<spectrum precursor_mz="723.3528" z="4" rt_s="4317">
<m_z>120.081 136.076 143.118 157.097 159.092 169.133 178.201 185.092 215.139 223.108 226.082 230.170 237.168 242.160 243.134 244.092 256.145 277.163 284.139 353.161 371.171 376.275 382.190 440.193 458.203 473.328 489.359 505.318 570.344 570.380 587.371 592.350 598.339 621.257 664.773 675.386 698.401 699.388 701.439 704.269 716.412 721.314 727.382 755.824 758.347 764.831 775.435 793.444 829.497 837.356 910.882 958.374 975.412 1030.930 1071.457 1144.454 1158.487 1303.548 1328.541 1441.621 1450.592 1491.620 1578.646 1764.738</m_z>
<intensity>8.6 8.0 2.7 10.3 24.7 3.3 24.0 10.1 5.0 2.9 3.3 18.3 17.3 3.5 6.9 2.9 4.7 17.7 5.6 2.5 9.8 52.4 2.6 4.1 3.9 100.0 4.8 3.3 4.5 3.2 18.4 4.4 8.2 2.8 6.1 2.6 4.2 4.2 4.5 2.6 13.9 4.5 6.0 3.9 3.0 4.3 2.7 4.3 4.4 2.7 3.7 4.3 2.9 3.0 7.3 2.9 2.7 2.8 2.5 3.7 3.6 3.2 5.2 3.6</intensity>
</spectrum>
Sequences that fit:
1) SPWSMDENLMHISYEAGILENPK(+229.16) (prob. 0.99)
Modified residues: a TMT 6/10/11-plex tag on K23
Precursor mass error: -2.0 ppm
Explained intensity: 71%
Bond coverage: 13 of 22
Protein match: Argininosuccinate synthase (Ass1, P16460)
Neutral mass: 2889.382 Da
Order taken from the database: S1-P2, M5-D6, E7-H11, Y14-E15, A16-I18
Fragment assignments:
m/z 136.076: imm(Y)
m/z 157.097: a2+
m/z 159.092: imm(W)
m/z 185.092: b2+
m/z 215.139: int LE-CO
m/z 226.082: int EN-H2O
m/z 230.170: tag ion
m/z 237.168: y2++
m/z 243.134: int LE
m/z 244.092: int EN
m/z 256.145: int PW-CO
m/z 284.139: int PW
m/z 353.161: b3-H2O+
m/z 371.171: b3+
m/z 376.275: y1+
m/z 382.190: int LMH
m/z 440.193: b4-H2O+
m/z 458.203: b4+
m/z 473.328: y2+
m/z 570.344: y3-NH3+
m/z 587.371: y3+
m/z 664.773: b11++
m/z 698.401: y4-H2O+
m/z 699.388: y4-NH3+
m/z 704.269: b6+
m/z 716.412: y4+
m/z 721.314: b12++
m/z 755.824: b13-H2O++
m/z 764.831: b13++
m/z 829.497: y5+
m/z 837.356: b14-H2O++
m/z 910.882: b15++
m/z 1328.541: b11+
m/z 1441.621: b12+

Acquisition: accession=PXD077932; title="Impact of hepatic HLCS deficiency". Material from Mus musculus was analysed. The digest was prepared with trypsin. Fragmentation was carried out by HCD, with Orbitrap Fusion Lumos as the instrument.